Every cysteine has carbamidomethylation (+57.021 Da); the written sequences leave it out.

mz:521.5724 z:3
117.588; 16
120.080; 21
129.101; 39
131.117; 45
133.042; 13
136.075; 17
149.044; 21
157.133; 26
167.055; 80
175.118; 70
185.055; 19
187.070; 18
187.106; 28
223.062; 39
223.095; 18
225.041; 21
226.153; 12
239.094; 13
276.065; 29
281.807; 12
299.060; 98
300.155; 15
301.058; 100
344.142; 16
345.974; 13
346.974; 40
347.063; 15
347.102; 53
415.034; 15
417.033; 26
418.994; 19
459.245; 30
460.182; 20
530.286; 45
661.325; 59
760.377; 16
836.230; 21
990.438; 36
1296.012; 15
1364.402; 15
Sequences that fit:
- LCDAIDDVMAFHR | 99%
Calculated monoisotopic mass: 1561.7017 Da
Precursor error: -4.1 ppm
Bond coverage: 6 of 12
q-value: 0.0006
Precursor neutral mass: 1561.695 Da
Order not shown by the fragments: L1-A4, D6-V8, F11-H12
Peak assignments:
* 120.080 = imm. F
* 133.042 = imm. C(cam)
* 175.118 = y1
* 300.155 = int(DAI)
* 344.142 = int(IDD)
* 347.102 = int(CDA)
* 459.245 = y3
* 460.182 = b4
* 530.286 = y4
* 661.325 = y5
* 990.438 = y8

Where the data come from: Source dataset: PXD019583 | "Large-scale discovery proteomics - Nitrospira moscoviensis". Organism of origin: Nitrospira moscoviensis. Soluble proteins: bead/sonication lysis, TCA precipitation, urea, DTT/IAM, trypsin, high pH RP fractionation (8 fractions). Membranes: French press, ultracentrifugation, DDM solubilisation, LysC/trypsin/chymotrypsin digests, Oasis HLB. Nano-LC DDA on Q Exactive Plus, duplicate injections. Sample details: run type: fraction series; strain: M-1; genome: NZ_CP011801.1; material: cells; medium: NOB mineral salts medium with nitrite; setting: membrane bioreactor, steady state; extract: soluble protein fraction, high pH reversed-phase fractionated; fraction: high pH fraction 5. Protein digestion was performed with trypsin.